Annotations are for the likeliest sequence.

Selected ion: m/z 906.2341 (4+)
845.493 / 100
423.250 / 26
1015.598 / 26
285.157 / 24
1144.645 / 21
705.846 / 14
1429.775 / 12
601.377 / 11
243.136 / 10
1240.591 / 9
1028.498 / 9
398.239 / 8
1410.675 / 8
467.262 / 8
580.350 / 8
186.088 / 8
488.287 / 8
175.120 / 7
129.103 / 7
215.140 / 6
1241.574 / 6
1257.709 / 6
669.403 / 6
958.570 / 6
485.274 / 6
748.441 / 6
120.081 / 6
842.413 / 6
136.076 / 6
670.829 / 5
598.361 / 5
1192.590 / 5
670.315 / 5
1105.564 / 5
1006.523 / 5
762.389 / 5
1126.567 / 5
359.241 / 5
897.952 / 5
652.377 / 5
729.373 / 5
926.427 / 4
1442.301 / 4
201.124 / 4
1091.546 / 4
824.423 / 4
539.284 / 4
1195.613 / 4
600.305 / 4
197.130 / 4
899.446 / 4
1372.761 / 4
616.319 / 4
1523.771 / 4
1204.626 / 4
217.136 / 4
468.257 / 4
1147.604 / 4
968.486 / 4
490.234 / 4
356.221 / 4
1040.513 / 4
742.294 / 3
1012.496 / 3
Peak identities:
845.493  y7
423.250  y7++
1015.598  y9
285.157  b3
1144.645  y10
1429.775  y13
601.377  y5
243.136  internal IE
1240.591  b12
1028.498  b10
398.239  b4
1410.675  b14
467.262  b5-H2O
580.350  b6-H2O
186.088  b2
488.287  y4
175.120  y1
215.140  internal IE-CO
1257.709  y11
669.403  b7
958.570  y8
485.274  b5
748.441  y6
120.081  imm(F)
598.361  b6
359.241  y3
652.377  b7-NH3
201.124  internal LS
1372.761  y12
1523.771  b15
356.221  internal LIE
ID: NAVLSLAEDDPDVALIEIGGTVGDIEGLPFLEAIR
Chance of being right: 99%
Modifications: none | Chemical formula: C161H261N39O55 | Theoretical neutral mass: 3620.8825 Da | Mass error: +6.8 ppm | Backbone bonds with an ion: 22 of 34 | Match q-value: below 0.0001 | Protein match: CTP synthase (pyrG, Q72BL2) | Species: Nitratidesulfovibrio vulgaris | Observed mass: 3620.907 Da

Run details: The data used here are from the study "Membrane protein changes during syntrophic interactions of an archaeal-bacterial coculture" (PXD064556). Species in the dataset: Nitratidesulfovibrio vulgaris str. Hildenborough and Methanococcus maripaludis S2. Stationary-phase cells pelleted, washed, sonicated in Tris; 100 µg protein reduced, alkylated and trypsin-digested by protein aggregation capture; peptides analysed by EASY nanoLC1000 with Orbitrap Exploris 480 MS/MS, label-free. Recorded for this sample: material: whole cells; medium: CCMA medium, anaerobic, 37 °C; time: stationary phase. The protein sample was treated with trypsin for digestion. Instrument: Orbitrap Exploris 480; fragmentation: HCD.